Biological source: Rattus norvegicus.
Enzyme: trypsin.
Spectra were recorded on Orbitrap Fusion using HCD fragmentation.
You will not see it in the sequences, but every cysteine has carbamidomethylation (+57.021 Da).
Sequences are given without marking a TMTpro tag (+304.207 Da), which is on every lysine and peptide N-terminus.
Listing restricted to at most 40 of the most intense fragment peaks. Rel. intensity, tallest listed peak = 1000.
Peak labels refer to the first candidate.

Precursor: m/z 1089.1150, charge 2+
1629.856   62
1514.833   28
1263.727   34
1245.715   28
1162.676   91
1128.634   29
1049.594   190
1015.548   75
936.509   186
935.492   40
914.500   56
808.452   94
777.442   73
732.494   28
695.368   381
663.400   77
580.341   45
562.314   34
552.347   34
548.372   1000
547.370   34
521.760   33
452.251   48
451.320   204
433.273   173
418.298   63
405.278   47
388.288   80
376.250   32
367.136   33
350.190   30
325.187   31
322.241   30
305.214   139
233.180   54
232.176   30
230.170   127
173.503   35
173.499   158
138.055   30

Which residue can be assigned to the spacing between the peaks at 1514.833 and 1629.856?
The two peaks differ by 115.023; this matches aspartate (D), residue mass 115.027.

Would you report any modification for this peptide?
Modifications to report: none.

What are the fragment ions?
451.320  y1
548.372  y2
663.400  y3
777.442  y4
914.500  y5
1015.548  y6
1128.634  y7
433.273  b1
580.341  b2
695.368  b3
808.452  b4
936.509  b5
1049.594  b6
1162.676  b7
1263.727  b8
1514.833  b10
1629.856  b11
1245.715  b8-H2O
405.278  a1
552.347  a2
367.136  int. HND
305.214  intact tag

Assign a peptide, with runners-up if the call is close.
QFDIQLLTHNDPK (very strong, 99%)

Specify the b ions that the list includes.
b1, b2, b3, b4, b5, b6, b7, b8, b10 and b11.

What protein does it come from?
Glutamate--cysteine ligase regulatory subunit (Gclm, P48508), residues 206 to 218.

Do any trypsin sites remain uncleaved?
Missed sites: 0.